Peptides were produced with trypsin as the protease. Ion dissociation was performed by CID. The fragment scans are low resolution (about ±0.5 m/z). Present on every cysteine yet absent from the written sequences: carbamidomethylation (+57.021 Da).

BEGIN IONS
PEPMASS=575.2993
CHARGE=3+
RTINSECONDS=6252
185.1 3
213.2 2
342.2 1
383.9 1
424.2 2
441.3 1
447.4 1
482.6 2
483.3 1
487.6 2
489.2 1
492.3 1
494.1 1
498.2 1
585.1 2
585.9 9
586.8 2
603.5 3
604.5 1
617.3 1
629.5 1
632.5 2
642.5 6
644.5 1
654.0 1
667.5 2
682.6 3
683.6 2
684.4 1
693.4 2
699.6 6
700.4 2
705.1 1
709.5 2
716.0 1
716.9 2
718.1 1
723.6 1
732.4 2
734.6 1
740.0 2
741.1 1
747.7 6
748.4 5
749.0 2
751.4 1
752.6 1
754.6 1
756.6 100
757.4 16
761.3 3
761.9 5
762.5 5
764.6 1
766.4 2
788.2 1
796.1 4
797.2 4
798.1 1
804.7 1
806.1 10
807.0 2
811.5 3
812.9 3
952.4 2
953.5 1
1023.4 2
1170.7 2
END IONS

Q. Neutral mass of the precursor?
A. The expression (m/z − 1.00728) × 3 evaluates to 1722.876 Da.

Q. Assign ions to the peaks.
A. y5 at 603.5, y6 +Y at 766.4, y8 +GE at 952.4, y10++ +FA at 585.9, y11++ +L at 642.5, y12++ +N at 699.6, y13++ +N at 756.6, y14++ +V at 806.1, b2 +LV at 213.2, y6-H2O at 748.4, b4-NH3 at 424.2, b8-H2O at 811.5, a2 at 185.1, y5 isotope at 604.5, y8 isotope at 953.5

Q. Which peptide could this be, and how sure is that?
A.
1) LVNNLFAGEYHTAFK: 99%

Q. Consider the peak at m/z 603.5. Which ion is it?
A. m/z 603.5 is y5: the last 5 residues (HTAFK), charge 1+.

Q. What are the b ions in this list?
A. b2.

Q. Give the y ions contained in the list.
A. y5, y6, y8, y10, y11, y12, y13 and y14.